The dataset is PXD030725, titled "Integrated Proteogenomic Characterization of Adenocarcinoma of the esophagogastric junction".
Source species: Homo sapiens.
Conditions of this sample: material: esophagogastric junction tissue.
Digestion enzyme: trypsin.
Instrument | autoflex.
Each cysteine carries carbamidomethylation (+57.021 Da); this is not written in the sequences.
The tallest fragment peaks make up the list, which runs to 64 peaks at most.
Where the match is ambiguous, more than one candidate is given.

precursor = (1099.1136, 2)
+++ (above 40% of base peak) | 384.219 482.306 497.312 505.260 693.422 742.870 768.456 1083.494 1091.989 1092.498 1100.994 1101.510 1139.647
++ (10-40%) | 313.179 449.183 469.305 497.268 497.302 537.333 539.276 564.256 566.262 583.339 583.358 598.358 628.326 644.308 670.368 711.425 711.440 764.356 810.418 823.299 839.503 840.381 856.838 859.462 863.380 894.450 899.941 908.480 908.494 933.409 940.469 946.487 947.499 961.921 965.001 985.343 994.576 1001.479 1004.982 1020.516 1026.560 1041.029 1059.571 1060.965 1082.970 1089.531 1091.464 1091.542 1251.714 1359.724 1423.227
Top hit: IVQGVTLGAEGIISEFTPLPR, 99%
Mods: none; Molecular formula: C100H165N25O30; Theoretical neutral mass: 2196.2154 Da; Error: -1.3 ppm; Explained intensity: 23%; Bonds covered: 10 of 20; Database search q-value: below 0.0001; Observed mass: 2196.213 Da; Order not shown by the fragments: I1-V5, E10-I12, E15-F16, P18-R21
Interpreted peaks:
* 482.306 = y4+
* 497.312 = b5+
* 583.358 = y5+
* 598.358 = b6+
* 693.422 = b7-H2O+
* 711.440 = b7+
* 768.456 = b8+
* 839.503 = b9+
* 859.462 = y7+
* 946.487 = y8+
* 1059.571 = y9+
* 1251.714 = b13+